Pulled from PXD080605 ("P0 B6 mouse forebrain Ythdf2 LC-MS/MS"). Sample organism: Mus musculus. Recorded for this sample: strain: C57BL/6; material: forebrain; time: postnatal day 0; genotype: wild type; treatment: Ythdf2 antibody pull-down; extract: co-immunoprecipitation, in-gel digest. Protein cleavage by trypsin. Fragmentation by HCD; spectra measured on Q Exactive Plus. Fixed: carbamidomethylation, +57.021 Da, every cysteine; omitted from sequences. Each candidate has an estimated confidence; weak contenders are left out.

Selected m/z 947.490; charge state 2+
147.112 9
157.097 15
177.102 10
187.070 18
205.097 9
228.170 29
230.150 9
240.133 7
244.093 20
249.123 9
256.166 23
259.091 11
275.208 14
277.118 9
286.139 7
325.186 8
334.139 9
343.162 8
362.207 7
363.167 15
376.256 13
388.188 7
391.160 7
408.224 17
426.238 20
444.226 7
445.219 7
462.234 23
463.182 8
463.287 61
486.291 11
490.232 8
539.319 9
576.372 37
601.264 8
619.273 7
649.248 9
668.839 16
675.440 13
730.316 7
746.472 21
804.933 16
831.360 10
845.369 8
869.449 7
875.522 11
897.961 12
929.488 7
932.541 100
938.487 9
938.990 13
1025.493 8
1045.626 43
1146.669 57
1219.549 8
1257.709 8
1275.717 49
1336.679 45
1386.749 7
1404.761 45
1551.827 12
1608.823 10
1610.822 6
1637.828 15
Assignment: VGEGFEETLGEAVISTKK (50%); alternatively VGEGFEETLGEAVLSTKK (50%)
Observed mass: 1892.965 Da
Annotation (best match):
mz,ion
932.54,y(9)+
463.29,y(4)+
1146.67,y(11)+
1275.72,y(12)+
1404.76,y(13)+
1045.63,y(10)+
576.37,y(5)+
462.23,a(5)+
746.47,y(7)+
244.09,int(GEG)
187.07,int(GE)
804.93,y(15)++
157.10,b(2)+
275.21,y(2)+
675.44,y(6)+
938.99,prec-NH3++
376.26,y(3)+
1551.83,y(14)+
897.96,y(17)++
875.52,y(8)+
259.09,int(EE)
831.36,b(8)-H2O+
177.10,int(GF-CO)
205.10,int(GF)
230.15,int(TK)
147.11,y(1)+
277.12,int(FE)
334.14,int(EGF)
938.49,prec-H2O++
249.12,int(FE-CO)
1257.71,y(12)-H2O+
463.18,int(EGFE)
601.26,b(6)-H2O+
343.16,b(4)+
1219.55,b(12)+
490.23,b(5)+
619.27,b(6)+
869.45,y(16)++
391.16,int(GEGF)
1386.75,y(13)-H2O+
286.14,b(3)+